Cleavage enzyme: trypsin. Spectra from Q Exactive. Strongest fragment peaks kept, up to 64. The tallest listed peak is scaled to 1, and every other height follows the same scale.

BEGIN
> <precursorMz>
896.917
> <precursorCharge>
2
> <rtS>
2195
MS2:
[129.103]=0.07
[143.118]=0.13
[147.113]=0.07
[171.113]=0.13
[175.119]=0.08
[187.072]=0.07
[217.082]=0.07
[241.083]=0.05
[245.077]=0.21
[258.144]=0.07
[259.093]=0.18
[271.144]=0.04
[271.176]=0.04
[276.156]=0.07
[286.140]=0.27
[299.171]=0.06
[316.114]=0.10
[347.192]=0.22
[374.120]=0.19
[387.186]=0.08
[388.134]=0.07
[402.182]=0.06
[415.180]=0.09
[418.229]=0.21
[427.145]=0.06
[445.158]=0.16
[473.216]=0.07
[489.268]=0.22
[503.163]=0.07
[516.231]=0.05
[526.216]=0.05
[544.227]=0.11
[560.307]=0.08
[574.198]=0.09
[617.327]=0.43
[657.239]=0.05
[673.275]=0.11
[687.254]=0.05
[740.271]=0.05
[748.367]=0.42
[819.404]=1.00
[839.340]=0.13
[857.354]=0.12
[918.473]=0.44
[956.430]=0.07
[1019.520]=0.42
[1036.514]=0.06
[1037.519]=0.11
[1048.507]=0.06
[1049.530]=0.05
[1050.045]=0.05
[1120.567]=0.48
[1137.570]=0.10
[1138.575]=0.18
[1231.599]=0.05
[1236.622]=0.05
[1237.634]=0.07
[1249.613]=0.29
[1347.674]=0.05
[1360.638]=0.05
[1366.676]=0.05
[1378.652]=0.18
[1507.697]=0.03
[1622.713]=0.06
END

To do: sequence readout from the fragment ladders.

The precursor at m/z 896.917, charge 2+, has a neutral mass of 1791.819 Da.

y ions read from the C-terminal end; the starting point is water plus a proton (19.018):
y1 147.113: +128.095 = K
y2 276.156: +129.043 = E
y3 347.192: +71.036 = A
y4 418.229: +71.037 = A
y5 489.268: +71.039 = A
y6 560.307: +71.039 = A
y7 617.327: +57.020 = G
y8 748.367: +131.040 = M
y9 819.404: +71.037 = A
y10 918.473: +99.069 = V
y11 1019.520: +101.047 = T
y12 1120.567: +101.047 = T
y13 1249.613: +129.046 = E
y14 1378.652: +129.039 = E
y15 1507.697: +129.045 = E
y16 1622.713: +115.016 = D
MH+ minus the last y ion: 170.11 = a gap that fits A + V, or G + L/I (order open)

b series | from N-terminus | start H+ (1.007):
b2 171.113: +170.106 = a gap that fits A + V, or G + L/I (order open)
b3 286.140: +115.027 = D
b4 415.180: +129.040 = E
b5 544.227: +129.047 = E
b6 673.275: +129.048 = E

These steps get as far as {170.106}DEEETTVAMGAAAAEK, leaving the gaps open.

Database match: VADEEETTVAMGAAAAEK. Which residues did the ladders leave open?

VA accounts for the 170.106 gap (calc. 170.106).
The peptide's calculated mass is 1791.820 Da.

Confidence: 0.99
Assigned peaks:
mz,ion
129.103,y1-H2O
143.118,a2
147.113,y1
171.113,b2
187.072,int AD
217.082,int DE-CO
241.083,int EE-H2O
245.077,int DE
258.144,a3
259.093,int EE
276.156,y2
286.140,b3
316.114,int ADE
347.192,y3
374.120,int DEE
387.186,a4
388.134,int EEE
415.180,b4
418.229,y4
445.158,int ADEE
489.268,y5
503.163,int DEEE
516.231,a5
526.216,b5-H2O
544.227,b5
560.307,y6
617.327,y7
673.275,b6
748.367,y8
819.404,y9
857.354,b8-H2O
918.473,y10
956.430,b9-H2O
1019.520,y11
1120.567,y12
1231.599,y13-H2O
1249.613,y13
1360.638,y14-H2O
1378.652,y14
1507.697,y15
1622.713,y16